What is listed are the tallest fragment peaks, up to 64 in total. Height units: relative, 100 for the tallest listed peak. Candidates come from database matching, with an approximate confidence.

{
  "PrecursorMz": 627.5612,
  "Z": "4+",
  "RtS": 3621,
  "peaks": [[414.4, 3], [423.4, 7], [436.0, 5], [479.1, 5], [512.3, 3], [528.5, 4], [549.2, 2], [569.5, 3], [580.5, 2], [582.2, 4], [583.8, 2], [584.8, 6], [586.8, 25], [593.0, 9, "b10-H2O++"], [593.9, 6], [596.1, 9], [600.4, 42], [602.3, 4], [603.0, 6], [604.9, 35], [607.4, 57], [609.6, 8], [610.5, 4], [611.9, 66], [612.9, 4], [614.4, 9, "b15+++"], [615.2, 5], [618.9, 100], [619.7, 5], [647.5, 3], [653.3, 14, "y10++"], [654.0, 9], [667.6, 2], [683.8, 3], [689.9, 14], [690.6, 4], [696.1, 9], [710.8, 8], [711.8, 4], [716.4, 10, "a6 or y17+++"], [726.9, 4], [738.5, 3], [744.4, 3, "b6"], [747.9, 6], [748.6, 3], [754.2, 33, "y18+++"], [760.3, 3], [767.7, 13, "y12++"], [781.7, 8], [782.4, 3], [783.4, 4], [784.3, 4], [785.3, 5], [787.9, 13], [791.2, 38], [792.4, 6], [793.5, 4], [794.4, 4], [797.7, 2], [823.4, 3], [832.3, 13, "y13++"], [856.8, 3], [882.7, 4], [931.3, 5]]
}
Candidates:
1. M[Oxidation]TIREPTELDHLMKEEDYLK, confident
Mods: oxidation on M1
Elemental formula: C108H175N27O37S2
Mass error: +2.9 ppm
Bonds covered: 6 of 19
Measured neutral mass: 2506.216 Da
Stretches of unproven order: M1-T2, I3-P6, L9-D10, H11-E15, E16-K20

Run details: Organism(s): Magallana gigas. The sample: material: gill mitochondria. Peptides were generated by digestion with trypsin. Fragmentation technique: CID. MS2 resolution: low (0.5 m/z tolerance).